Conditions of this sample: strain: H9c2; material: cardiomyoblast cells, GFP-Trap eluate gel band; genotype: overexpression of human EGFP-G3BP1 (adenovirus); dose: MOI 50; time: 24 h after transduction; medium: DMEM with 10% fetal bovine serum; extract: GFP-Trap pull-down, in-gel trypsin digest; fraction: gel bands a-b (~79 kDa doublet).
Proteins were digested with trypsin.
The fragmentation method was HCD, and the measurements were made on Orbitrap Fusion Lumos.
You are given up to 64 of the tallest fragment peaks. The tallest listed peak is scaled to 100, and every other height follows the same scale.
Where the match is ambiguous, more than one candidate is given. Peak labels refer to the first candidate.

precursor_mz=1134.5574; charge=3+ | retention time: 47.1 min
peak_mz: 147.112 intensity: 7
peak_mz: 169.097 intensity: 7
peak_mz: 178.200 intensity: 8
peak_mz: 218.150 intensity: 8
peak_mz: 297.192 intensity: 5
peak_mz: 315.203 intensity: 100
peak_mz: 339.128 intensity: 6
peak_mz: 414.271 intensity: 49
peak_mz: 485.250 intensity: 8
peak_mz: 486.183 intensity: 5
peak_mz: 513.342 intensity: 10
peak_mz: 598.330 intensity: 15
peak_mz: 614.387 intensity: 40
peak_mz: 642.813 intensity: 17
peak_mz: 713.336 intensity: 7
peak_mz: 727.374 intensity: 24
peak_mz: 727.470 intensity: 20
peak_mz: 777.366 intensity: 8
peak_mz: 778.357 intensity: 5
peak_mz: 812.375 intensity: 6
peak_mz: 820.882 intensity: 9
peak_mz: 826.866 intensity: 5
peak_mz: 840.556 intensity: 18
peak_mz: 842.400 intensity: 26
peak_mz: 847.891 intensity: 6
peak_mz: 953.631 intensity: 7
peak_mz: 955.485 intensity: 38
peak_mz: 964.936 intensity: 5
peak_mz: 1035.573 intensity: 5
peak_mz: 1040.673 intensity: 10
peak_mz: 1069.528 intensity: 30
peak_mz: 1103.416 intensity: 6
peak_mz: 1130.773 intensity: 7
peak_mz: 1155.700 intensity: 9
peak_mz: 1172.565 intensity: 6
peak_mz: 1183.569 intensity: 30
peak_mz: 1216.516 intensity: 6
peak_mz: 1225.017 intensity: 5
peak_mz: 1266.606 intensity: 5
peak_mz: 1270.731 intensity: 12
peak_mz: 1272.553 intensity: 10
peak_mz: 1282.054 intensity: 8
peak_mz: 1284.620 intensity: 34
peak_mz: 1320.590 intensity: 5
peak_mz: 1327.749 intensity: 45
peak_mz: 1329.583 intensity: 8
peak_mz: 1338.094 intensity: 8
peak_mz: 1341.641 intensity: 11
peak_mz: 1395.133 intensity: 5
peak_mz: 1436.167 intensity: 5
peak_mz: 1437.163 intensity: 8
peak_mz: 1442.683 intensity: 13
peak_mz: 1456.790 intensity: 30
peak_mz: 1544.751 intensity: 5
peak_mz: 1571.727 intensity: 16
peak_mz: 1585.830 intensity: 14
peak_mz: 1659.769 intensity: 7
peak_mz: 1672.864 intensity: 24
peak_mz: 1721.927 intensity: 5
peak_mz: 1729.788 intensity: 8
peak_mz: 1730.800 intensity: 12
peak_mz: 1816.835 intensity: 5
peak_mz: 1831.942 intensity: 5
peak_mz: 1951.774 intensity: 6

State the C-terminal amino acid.
Lysine, symbol K.

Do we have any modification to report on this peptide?
No, none to report.

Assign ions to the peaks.
147.112 [y1+]; 218.150 [y2+]; 315.203 [y3+]; 414.271 [y4+]; 513.342 [y5+]; 614.387 [y6+]; 727.470 [y7+]; 840.556 [y8+]; 953.631 [y9+]; 1040.673 [y10+]; 1155.700 [y11+]; 1270.731 [y12+]; 1327.749 [y13+]; 1456.790 [y14+]; 1585.830 [y15+]; 1672.864 [y16+]; 485.250 [b4+]; 598.330 [b5+]; 727.374 [b6+]; 842.400 [b7+]; 955.485 [b8+]; 1069.528 [b9+]; 1183.569 [b10+]; 1284.620 [b11+]; 642.813 [b11++]; 1341.641 [b12+]; 1442.683 [b13+]; 1571.727 [b14+]; 1729.788 [b16+]; 1816.835 [b17+]; 1225.017 [b23++]; 1338.094 [b25++]; 297.192 [y3-H2O+]; 1266.606 [b11-H2O+]; 713.336 [b13-NH3++]; 777.366 [b14-H2O++]; 820.882 [b15-H2O++]; 964.936 [b18-NH3++]; 1272.553 [b24-H2O++]; 1329.583 [b25-NH3++]; 1436.167 [b27-H2O++]; 169.097 [int. PA]; 1730.800 [b16+ 13C]

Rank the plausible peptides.
1) RAEQIEDINNTGTESASEEGDDSLLITVVPAK 99%

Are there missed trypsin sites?
1; cleavage was missed after R1.

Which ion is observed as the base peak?
Peak m/z 315.203 -> y3+: the last 3 residues (PAK), charge 1+.

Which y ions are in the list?
y1, y2, y3, y4, y5, y6, y7, y8, y9, y10, y11, y12, y13, y14, y15 and y16.